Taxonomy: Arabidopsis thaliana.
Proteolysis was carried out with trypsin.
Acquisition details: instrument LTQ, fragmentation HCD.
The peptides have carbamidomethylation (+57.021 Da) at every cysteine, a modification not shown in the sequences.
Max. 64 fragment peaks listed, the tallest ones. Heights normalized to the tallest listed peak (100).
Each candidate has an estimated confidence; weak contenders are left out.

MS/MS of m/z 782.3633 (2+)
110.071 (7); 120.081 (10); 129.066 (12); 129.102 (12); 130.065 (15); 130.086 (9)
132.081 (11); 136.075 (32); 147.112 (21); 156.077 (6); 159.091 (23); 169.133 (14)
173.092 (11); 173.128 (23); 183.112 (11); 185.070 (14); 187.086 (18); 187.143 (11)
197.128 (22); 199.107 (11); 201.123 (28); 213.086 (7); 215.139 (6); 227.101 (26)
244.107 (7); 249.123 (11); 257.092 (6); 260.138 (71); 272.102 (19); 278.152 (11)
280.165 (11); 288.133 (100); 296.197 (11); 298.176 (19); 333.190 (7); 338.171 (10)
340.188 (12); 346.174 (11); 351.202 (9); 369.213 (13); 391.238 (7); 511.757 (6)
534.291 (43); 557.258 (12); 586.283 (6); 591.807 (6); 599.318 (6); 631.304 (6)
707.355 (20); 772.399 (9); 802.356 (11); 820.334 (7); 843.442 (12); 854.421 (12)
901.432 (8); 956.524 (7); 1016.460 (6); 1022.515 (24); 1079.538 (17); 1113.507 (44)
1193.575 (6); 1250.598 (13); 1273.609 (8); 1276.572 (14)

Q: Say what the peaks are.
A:
120.081  F immonium
129.102  y1-H2O
130.086  y1-NH3
136.075  Y immonium
147.112  y1
159.091  W immonium
260.138  a2
288.133  b2
557.258  y9(2+)
586.283  y4
802.356  y6
901.432  y7
1016.460  y8
1113.507  y9
1276.572  y10

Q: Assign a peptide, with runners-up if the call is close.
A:
- TWYPDVSEEYFK (probable)